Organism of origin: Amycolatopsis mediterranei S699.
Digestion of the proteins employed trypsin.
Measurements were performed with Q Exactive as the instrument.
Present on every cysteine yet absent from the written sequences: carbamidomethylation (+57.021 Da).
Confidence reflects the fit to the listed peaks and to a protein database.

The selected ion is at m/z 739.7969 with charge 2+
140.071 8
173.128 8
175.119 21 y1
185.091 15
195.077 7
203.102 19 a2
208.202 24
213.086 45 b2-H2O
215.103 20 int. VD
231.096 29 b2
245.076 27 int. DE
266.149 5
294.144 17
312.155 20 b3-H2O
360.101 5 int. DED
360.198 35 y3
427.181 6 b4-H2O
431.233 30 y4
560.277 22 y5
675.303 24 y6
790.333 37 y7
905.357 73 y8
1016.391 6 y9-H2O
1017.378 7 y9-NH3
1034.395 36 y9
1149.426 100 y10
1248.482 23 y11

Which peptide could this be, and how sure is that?
ETVDEDDDEAGQR (99%)